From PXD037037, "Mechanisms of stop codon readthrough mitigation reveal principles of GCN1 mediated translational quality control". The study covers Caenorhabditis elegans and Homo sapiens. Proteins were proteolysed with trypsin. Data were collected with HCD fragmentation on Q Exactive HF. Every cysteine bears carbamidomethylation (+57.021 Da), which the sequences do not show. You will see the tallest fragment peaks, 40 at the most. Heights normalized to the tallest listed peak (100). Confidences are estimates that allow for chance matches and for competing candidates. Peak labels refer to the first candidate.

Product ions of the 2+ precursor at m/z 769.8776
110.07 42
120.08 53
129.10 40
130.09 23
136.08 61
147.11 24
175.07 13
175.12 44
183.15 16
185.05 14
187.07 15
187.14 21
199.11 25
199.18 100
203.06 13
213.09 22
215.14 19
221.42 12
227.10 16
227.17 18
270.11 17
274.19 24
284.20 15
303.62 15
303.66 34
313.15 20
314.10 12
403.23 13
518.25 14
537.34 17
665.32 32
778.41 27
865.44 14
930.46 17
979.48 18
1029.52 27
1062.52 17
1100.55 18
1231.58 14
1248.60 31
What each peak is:
mz,ion
175.12,y_1
274.19,y_2
403.23,y_3
518.25,y_4
665.32,y_5
778.41,y_6
865.44,y_7
979.48,y_8
227.17,b_2
284.20,b_3
1062.52,y_9-64
199.18,a_2
120.08,immonium F
Proposed sequence: LIGEM[+15.9949]NSLFDEVR (near certain, 99%)
Elemental formula: C66H107N17O23S
Calculated monoisotopic mass: 1537.7446 Da
Precursor error: -2.6 ppm
Bond coverage: 10 of 12
From protein: Syntaxin-18 (STX18, Q9P2W9)
Taxon: Homo sapiens
Measured neutral mass: 1537.741 Da
Order taken from the database: E4-M5